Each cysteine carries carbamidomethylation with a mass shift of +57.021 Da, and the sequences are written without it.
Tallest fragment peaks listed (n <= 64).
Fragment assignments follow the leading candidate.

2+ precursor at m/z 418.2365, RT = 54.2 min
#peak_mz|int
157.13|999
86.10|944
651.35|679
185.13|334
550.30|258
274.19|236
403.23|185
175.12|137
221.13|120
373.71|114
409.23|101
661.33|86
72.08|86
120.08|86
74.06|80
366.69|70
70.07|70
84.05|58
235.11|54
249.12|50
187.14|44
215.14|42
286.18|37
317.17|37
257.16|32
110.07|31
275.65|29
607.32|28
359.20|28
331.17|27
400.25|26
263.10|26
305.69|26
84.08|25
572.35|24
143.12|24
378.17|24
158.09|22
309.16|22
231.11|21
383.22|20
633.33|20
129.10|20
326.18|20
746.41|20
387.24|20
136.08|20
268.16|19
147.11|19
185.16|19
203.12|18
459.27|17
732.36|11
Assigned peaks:
  175.12 y1
  274.19 y2
  403.23 y3
  550.30 y4
  275.65 y4^2
  651.35 y5
  326.18 y5^2
  185.13 b2
  286.18 b3
  158.09 y1-17
  257.16 y2-17
  633.33 y5-18
  317.17 y5-18^2
  373.71 y6-18^2
  268.16 b3-18
  157.13 a2
  409.23 p-18^2
  187.14 internal LT-28
  215.14 internal LT
  221.13 internal TF-28
  231.11 internal TF-18
  249.12 internal TF
  378.17 internal TFE
  72.08 imm(V)
  74.06 imm(T)
  84.05 imm(E-18)
  86.10 imm(L/I)
  120.08 imm(F)
Peptide call: ALTFEVR (prob. 98%)
Mods: none
Formula: C38H62N10O11
Calculated mass: 834.4600 Da
Error: -1.8 ppm
Intensity explained: 87%
Cleavages seen: 5 of 6
Neutral mass: 834.458 Da
Stretches of unproven order: A1-L2

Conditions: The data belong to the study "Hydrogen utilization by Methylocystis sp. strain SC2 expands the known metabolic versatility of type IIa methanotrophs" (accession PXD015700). The sample was taken from Methylocystis hydrogenophila. Recorded for this sample: strain: SC2; material: cells. Digestion of the proteins employed trypsin. Source instrument: Q Exactive.